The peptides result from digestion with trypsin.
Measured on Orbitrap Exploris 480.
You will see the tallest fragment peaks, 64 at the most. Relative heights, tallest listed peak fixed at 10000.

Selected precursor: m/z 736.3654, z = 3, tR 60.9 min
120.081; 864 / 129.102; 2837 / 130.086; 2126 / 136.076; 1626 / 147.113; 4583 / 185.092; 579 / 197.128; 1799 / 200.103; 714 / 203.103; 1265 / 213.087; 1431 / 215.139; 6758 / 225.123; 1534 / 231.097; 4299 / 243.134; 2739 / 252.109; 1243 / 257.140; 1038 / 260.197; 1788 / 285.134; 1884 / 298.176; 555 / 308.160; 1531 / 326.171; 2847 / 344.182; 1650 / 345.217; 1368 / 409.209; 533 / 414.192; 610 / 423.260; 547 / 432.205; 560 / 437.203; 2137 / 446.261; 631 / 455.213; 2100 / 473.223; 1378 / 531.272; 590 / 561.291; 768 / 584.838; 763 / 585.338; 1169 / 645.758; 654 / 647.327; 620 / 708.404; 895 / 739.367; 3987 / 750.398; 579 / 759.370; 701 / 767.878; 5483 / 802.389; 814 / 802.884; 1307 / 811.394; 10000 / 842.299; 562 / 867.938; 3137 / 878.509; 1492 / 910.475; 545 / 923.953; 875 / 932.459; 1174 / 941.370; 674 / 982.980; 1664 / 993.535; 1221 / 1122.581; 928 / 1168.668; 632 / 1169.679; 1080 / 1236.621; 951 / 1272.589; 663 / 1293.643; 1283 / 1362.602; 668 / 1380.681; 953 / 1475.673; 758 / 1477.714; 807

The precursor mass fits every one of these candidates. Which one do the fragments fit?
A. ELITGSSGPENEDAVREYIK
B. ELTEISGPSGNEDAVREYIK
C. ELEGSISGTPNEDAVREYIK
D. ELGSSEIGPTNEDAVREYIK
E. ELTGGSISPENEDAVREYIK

B, namely ELTEISGPSGNEDAVREYIK.

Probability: 99%
Labelled peaks: y15²⁺ (811.39), a2 (215.14), y14²⁺ (767.88), y1 (147.11), internal TE (231.10), y13²⁺ (739.37), y16²⁺ (867.94), b3-H2O (326.17), y1-H2O (129.10), b2 (243.13), y1-NH3 (130.09), b4-H2O (455.21), y2 (260.20), y18²⁺ (982.98), b3 (344.18), imm Y (136.08), b2-H2O (225.12), y7 (878.51), internal TE-H2O (213.09), b4 (473.22), y15-NH3²⁺ (802.88), y11 (1293.64), internal TE-CO (203.10), y8 (993.54), y17²⁺ (932.46), y12 (1380.68), y10 (1236.62), y9 (1122.58), y5 (708.40), y17-NH3²⁺ (923.95), y15-H2O²⁺ (802.39), y14-NH3²⁺ (759.37), y11²⁺ (647.33), internal PS (185.09), y3 (423.26)